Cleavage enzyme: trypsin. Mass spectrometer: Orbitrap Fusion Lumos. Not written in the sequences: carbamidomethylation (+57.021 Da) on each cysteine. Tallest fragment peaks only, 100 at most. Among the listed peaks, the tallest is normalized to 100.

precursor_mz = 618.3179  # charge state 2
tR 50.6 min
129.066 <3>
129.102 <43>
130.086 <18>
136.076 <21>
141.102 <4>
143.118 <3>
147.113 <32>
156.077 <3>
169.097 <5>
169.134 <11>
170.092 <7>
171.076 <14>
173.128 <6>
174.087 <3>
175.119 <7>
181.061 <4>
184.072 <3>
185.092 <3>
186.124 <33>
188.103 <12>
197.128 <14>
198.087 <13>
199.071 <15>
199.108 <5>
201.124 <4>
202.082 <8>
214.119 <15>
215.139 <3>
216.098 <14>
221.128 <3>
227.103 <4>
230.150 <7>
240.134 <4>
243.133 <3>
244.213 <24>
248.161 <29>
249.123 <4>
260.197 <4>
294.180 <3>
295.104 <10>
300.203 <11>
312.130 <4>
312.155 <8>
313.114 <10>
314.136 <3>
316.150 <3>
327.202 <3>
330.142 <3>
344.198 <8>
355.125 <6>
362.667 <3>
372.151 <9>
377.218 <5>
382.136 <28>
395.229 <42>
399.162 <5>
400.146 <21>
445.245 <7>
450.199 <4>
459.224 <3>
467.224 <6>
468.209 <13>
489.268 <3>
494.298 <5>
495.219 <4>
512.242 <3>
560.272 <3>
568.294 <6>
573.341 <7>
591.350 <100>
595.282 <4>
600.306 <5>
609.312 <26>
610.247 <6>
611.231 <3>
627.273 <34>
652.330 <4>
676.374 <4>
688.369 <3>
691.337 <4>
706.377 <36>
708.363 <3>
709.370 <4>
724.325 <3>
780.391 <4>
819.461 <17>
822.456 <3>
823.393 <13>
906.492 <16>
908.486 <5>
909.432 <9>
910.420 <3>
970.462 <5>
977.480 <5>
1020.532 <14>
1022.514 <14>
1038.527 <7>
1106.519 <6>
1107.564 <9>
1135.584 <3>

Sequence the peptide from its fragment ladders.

Taking the precursor at m/z 618.3179 with its charge of 2+, we get a neutral mass of 1234.621 Da.

The y-ion series, read from the C-terminus, with a start of 19.018 (water plus a proton):
y1 147.113: +128.095 = K
y2 248.161: +101.048 = T
y3 395.229: +147.068 = F
y4 494.298: +99.069 = V
y5 591.350: +97.052 = P
y6 706.377: +115.027 = D
y7 819.461: +113.084 = L/I
y8 906.492: +87.031 = S
y9 1020.532: +114.040 = N
y10 1107.564: +87.032 = S
Between the last y ion and the whole peptide (MH+): 128.06 = Q

Reading the b ions from the N-terminus, with a proton (1.007) as the start:
b2 216.098: +215.091 = a gap consistent with N + T, or Q + S
b3 330.142: +114.044 = N

The peptide matched here is QSNSLDPVFTK; its mass is calculated as 1234.619 Da. Telling L from I takes more than these masses.

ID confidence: very strong
Assigned peaks: 147.113: y1, 248.161: y2, 395.229: y3, 494.298: y4, 591.350: y5, 706.377: y6, 819.461: y7, 906.492: y8, 1020.532: y9, 1107.564: y10, 216.098: b2, 330.142: b3, 129.102: y1-H2O, 130.086: y1-NH3, 230.150: y2-H2O, 377.218: y3-H2O, 573.341: y5-H2O, 688.369: y6-H2O, 198.087: b2-H2O, 199.071: b2-NH3, 312.130: b3-H2O, 313.114: b3-NH3, 399.162: b4-H2O, 400.146: b4-NH3, 512.242: b5-H2O, 627.273: b6-H2O, 724.325: b7-H2O, 823.393: b8-H2O, 970.462: b9-H2O, 188.103: a2, 609.312: p-H2O²⁺, 169.134: int(PV-CO), 173.128: int(SL-CO), 174.087: int(SN-CO), 184.072: int(SN-H2O), 197.128: int(PV), 201.124: int(SL), 202.082: int(SN), 221.128: int(FT-CO), 249.123: int(FT), 312.155: int(DPV), 316.150: int(SLD), 344.198: int(PVF), 445.245: int(PVFT), 459.224: int(DPVF)